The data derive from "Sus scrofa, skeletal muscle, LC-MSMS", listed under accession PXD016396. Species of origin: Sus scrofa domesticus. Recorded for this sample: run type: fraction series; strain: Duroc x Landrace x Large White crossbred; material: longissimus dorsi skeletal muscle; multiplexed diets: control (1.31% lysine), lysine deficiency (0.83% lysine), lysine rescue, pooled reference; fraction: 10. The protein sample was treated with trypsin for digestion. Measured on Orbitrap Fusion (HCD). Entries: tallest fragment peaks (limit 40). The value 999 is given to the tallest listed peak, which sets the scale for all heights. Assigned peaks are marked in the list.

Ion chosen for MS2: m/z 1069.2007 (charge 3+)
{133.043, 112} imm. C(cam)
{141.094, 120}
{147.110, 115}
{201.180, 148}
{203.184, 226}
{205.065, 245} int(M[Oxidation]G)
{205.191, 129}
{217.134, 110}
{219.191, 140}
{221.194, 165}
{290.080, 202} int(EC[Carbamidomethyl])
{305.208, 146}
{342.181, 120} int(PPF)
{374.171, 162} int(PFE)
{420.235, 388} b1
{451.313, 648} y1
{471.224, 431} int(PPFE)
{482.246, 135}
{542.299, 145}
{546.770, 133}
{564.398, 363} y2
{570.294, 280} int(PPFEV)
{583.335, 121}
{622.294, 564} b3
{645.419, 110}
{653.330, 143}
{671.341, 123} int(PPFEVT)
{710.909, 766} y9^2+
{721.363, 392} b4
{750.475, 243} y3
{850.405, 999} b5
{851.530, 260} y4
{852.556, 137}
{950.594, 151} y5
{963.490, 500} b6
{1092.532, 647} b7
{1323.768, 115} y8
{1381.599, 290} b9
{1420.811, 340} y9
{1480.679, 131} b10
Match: [iTRAQ8plex]-DSDVELEC[Carbamidomethyl]EVM[Oxidation]GTPPFEVTWLK[iTRAQ8plex]
Reliability: 0.99
PTMs: an iTRAQ 8-plex tag on the N-terminus, carbamidomethylation on C8, oxidation on M11 and an iTRAQ 8-plex tag on K22
Chemical formula: C128[13C]14H221N31[15N]2O46S2
Error: -0.5 ppm
Explained intensity: 79%
Source protein: Titin (A0A480SN35)
Neutral mass: 3204.580 Da
Order not shown by the fragments: S2-D3, C8-E9, M11-T13, P15-E17